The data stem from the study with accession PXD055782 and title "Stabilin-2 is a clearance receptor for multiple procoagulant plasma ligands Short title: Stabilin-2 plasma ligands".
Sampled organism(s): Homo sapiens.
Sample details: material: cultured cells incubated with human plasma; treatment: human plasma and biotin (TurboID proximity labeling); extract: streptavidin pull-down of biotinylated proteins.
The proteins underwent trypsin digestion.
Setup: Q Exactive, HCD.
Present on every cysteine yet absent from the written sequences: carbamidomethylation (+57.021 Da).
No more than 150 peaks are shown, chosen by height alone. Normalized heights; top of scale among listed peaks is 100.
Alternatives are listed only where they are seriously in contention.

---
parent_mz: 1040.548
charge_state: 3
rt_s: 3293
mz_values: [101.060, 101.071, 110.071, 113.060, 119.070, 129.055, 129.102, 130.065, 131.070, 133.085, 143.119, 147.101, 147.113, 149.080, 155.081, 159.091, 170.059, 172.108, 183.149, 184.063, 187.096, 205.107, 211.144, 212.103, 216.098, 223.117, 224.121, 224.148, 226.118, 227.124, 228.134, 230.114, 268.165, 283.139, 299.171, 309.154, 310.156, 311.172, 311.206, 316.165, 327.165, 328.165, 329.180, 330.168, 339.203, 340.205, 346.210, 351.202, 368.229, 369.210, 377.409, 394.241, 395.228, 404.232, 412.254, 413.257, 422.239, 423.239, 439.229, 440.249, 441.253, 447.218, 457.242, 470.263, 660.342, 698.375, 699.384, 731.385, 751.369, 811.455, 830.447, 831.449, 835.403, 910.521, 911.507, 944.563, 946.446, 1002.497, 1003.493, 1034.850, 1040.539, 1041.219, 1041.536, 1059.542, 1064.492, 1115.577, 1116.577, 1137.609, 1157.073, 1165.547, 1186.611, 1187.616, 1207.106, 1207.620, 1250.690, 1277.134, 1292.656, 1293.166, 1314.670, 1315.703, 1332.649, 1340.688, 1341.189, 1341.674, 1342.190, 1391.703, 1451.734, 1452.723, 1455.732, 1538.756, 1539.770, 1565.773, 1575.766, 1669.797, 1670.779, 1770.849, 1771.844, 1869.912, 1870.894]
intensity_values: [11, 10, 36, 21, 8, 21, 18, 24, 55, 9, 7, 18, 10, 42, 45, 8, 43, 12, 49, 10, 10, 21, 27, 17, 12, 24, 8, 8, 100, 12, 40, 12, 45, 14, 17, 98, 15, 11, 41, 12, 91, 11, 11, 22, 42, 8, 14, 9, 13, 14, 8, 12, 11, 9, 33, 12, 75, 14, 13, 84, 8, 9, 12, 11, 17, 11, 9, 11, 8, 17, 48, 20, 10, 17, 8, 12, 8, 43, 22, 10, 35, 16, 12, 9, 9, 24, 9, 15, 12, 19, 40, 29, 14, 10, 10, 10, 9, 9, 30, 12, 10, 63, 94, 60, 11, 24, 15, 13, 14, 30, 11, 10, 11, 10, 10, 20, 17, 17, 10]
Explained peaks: 147.113 -> y1, 447.218 -> y4, 660.342 -> y6, 731.385 -> y7, 830.447 -> y8, 1002.497 -> y10, 1115.577 -> y11, 1186.611 -> y12, 1314.670 -> y13, 1451.734 -> y14, 1538.756 -> y15, 1669.797 -> y16, 835.403 -> y16++, 1770.849 -> y17, 1869.912 -> y18, 1207.106 -> y23++, 1340.688 -> y26++, 211.144 -> b2, 268.165 -> b3, 339.203 -> b4, 440.249 -> b5, 1137.609 -> b12, 1250.690 -> b13, 129.102 -> y1-H2O, 130.065 -> y2-NH3++, 422.239 -> b5-H2O, 183.149 -> a2, 311.206 -> a4, 412.254 -> a5, 1034.850 -> prec-NH3+++, 1040.539 -> prec+++, 212.103 -> internal GAT-H2O, 226.118 -> internal PGA, 228.134 -> internal VAG, 230.114 -> internal GAT, 327.165 -> internal PGAT, 369.210 -> internal TPGL, 470.263 -> internal PGLTT, 101.071 -> imm. Q, 110.071 -> imm. H, 227.124 -> internal PGA 13C, 328.165 -> internal PGAT 13C, 340.205 -> b4 13C, 413.257 -> a5 13C, 423.239 -> b5-H2O 13C, 441.253 -> b5 13C, 831.449 -> y8 13C, 1003.493 -> y10 13C, 1116.577 -> y11 13C, 1187.616 -> y12 13C, 1341.189 -> y26++ 13C, 1539.770 -> y15 13C, 1771.844 -> y17 13C
Possible sequences:
1. LPGATPGLTTVEIVTMSHQALGDVAGRGNEK - 0.99
Formula: C133H223N39O45S
Calculated mass: 3118.6081 Da
Share of listed intensity explained: 58%
Bonds covered: 20 of 30
Protein match: Low-density lipoprotein receptor (LDLR, P01130)
Measured neutral mass: 3118.622 Da
Order not shown by the fragments: L1-P2, P6-L8, T9-E12, G22-D23, G26-R27, G28-E30